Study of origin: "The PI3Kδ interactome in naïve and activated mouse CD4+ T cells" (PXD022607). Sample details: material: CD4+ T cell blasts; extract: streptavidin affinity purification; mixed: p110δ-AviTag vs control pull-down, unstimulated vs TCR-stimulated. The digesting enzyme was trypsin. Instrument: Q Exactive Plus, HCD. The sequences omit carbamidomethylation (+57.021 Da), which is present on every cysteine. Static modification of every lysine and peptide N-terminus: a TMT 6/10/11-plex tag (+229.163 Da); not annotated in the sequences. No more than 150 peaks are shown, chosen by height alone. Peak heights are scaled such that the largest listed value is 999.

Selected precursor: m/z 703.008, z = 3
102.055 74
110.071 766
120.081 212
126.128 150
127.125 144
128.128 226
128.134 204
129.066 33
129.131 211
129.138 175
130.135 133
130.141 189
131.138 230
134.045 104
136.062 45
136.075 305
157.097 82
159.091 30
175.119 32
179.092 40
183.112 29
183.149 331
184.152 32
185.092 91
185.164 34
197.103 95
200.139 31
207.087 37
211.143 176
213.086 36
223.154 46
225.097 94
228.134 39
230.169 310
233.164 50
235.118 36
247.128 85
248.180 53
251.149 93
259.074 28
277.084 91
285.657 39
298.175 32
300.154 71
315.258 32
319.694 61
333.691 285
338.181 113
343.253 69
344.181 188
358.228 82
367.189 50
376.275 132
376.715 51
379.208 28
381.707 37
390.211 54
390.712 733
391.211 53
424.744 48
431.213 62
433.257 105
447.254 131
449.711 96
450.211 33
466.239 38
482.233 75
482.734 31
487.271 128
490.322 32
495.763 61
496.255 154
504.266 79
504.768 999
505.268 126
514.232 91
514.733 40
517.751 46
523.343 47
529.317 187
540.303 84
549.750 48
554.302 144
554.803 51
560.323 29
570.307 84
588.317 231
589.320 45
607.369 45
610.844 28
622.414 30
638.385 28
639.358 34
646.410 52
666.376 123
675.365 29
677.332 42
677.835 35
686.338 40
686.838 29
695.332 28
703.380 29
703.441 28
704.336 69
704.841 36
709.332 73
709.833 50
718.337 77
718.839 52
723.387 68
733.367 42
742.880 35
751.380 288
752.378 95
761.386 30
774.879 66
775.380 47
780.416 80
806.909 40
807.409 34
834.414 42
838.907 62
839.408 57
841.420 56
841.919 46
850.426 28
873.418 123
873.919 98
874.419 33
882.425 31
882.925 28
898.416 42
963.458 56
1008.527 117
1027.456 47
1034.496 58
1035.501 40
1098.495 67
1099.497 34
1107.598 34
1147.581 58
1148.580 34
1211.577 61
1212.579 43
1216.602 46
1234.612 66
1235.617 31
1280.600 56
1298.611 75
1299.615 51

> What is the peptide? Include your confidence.
#1 QETYM[Oxidation]EALSHLQSPLD	99%

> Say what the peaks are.
102.06 -> imm E | 110.07 -> imm H | 126.13 -> reporter ion | 127.13 -> reporter ion | 128.13 -> reporter ion | 128.13 -> reporter ion | 129.13 -> reporter ion | 129.14 -> reporter ion | 130.14 -> reporter ion | 130.14 -> reporter ion | 131.14 -> reporter ion | 134.05 -> y1 | 136.08 -> imm Y | 230.17 -> whole tag | 247.13 -> y2 | 298.18 -> int SPL | 338.18 -> int LSH | 344.18 -> y3 | 358.23 -> b1 | 379.21 -> int HLQ | 431.21 -> y4 | 466.24 -> int SHLQ | 487.27 -> b2 | 560.32 -> a3 | 570.31 -> b3-H2O | 588.32 -> b3 | 589.32 -> b3 13C | 709.33 -> b10-H2O(2+) | 709.83 -> b10-H2O(2+) 13C | 718.34 -> b10(2+) | 718.84 -> b10(2+) 13C | 723.39 -> a4 | 733.37 -> b4-H2O | 751.38 -> b4 | 752.38 -> b4 13C | 774.88 -> b11(2+) | 775.38 -> b11(2+) 13C | 834.41 -> b5-CH4SO | 838.91 -> b12(2+) | 839.41 -> b12(2+) 13C | 873.42 -> b13-H2O(2+) | 873.92 -> b13-H2O(2+) 13C | 874.42 -> b13-H2O(2+) 13C2 | 882.43 -> b13(2+) | 882.93 -> b13(2+) 13C | 898.42 -> b5 | 963.46 -> b6-CH4SO | 1027.46 -> b6 | 1034.50 -> b7-CH4SO | 1035.50 -> b7-CH4SO 13C | 1098.50 -> b7 | 1099.50 -> b7 13C | 1147.58 -> b8-CH4SO | 1148.58 -> b8-CH4SO 13C | 1211.58 -> b8 | 1212.58 -> b8 13C | 1234.61 -> b9-CH4SO | 1235.62 -> b9-CH4SO 13C | 1280.60 -> b9-H2O | 1298.61 -> b9 | 1299.62 -> b9 13C

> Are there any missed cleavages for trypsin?
None were missed.

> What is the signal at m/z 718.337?
m/z 718.337: b10(2+), the first 10 residues (QETYMEALSH), charge 2+.

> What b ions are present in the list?
b1, b2, b3, b4, b5, b6, b7, b8, b9, b10, b11, b12 and b13.

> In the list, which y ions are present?
y1, y2, y3 and y4.